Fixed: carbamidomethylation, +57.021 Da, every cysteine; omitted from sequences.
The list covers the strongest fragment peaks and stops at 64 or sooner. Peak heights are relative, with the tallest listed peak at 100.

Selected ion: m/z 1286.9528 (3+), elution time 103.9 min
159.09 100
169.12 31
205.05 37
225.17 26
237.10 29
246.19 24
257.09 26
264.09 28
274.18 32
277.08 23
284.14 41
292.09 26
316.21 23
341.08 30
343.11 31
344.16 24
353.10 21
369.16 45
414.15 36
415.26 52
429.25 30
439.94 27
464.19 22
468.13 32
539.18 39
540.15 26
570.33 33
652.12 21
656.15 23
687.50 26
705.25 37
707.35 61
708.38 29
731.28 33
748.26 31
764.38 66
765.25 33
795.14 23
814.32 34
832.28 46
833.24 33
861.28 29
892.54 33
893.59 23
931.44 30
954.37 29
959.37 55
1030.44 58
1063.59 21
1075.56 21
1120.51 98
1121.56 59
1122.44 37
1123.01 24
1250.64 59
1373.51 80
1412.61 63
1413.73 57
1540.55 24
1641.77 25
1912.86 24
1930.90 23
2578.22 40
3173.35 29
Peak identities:
* 246.19 = y2
* 414.15 = y4
* 570.33 = y5
* 707.35 = y6
* 764.38 = y7
* 892.54 = y8
* 1063.59 = y10
* 1120.51 = y11
* 1412.61 = y13
* 1540.55 = y14
* 1641.77 = y15
* 1123.01 = y21 2+
* 1075.56 = y30 3+
* 205.05 = b2
* 292.09 = b3
* 959.37 = b10
* 1030.44 = b11
* 1373.51 = b14
* 687.50 = b14 2+
* 1912.86 = y18-NH3
* 705.25 = b8-H2O
* 264.09 = a3
* 464.19 = a5
* 832.28 = a9
* 931.44 = a10
* 159.09 = imm W
* 708.38 = y6 isotope
* 765.25 = y7 isotope
* 893.59 = y8 isotope
* 1121.56 = y11 isotope
* 1413.73 = y13 isotope
Match: FGSSISGSHVAIDDIEGAWNSSTQYEGGNKGHRPAVK, probability 0.99
Modifications: none | Chemical formula: C166H252N50O57 | Monoisotopic mass: 3857.8357 Da | Mass error: +0.2 ppm | Bond coverage: 18 of 36 | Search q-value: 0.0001 | Taxon: Escherichia coli | Observed mass: 3857.837 Da

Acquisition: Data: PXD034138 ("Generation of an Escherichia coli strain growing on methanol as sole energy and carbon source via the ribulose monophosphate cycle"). Organism(s): Escherichia coli. Sample conditions: material: cells. Protein cleavage by trypsin. The mass spectrometer was Orbitrap Fusion Lumos. Low-resolution MS/MS; allow 0.5 m/z on fragment masses.